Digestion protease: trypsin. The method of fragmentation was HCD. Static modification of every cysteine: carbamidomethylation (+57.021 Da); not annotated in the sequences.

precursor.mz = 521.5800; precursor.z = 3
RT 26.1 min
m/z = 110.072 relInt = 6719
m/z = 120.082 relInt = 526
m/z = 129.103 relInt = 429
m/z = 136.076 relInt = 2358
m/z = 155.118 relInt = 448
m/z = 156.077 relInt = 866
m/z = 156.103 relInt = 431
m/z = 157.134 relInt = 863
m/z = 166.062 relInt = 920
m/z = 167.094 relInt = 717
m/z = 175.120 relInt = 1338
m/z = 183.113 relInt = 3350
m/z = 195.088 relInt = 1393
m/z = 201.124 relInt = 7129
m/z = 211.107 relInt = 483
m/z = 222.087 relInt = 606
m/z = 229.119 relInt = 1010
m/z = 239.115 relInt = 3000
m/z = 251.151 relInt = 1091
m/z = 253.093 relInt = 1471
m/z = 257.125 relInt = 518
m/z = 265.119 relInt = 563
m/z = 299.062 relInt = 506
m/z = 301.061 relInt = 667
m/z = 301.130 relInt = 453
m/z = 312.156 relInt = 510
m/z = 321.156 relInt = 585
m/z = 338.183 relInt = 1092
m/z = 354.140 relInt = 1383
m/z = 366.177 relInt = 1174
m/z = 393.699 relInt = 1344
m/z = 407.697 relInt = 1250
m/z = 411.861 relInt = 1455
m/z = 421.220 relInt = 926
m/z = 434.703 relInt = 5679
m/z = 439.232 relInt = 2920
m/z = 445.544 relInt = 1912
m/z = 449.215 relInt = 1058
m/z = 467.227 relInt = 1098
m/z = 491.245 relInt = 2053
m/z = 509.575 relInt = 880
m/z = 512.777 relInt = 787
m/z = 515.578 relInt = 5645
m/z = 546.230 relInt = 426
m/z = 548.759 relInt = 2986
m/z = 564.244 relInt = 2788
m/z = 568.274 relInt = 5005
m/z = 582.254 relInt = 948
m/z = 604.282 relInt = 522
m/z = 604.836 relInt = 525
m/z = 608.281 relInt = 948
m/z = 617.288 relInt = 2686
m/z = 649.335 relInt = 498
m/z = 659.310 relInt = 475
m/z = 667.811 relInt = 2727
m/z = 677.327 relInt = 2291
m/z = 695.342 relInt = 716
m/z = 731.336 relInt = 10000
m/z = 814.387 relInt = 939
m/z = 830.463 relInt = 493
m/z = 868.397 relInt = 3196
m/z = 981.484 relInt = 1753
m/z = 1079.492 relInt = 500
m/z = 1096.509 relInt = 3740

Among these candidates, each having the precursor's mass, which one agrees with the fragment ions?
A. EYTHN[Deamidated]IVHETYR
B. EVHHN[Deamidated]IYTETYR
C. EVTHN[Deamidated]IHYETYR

Option: C; peptide: EVTHN[Deamidated]IHYETYR.

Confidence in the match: high
Peak assignments:
  175.120 y1+ +R
  338.183 y2+ +Y
  439.232 y3+ +T
  568.274 y4+ +E
  731.336 y5+ +Y
  366.177 y5++
  868.397 y6+ +H
  434.703 y6++
  981.484 y7+ +I
  491.245 y7++
  1096.509 y8+ +N[Deamidated]
  548.759 y8++
  617.288 y9++ +H
  411.861 y9+++
  667.811 y10++ +T
  445.544 y10+++
  229.119 b2+ +EV
  467.227 b4+ +TH
  582.254 b5+ +N[Deamidated]
  695.342 b6+ +I
  321.156 y2-NH3+
  421.220 y3-H2O+
  1079.492 y8-NH3+
  608.281 y9-H2O++
  211.107 b2-H2O+
  312.156 b3-H2O+
  449.215 b4-H2O+
  564.244 b5-H2O+
  677.327 b6-H2O+
  814.387 b7-H2O+
  407.697 b7-H2O++
  201.124 a2+
  515.578 precursor-H2O+++
  239.115 int. TH
  251.151 int. IH
  253.093 int. HN[Deamidated]
  265.119 int. TY
  301.130 int. HY
  354.140 int. THN[Deamidated]
  110.072 immonium H
  136.076 immonium Y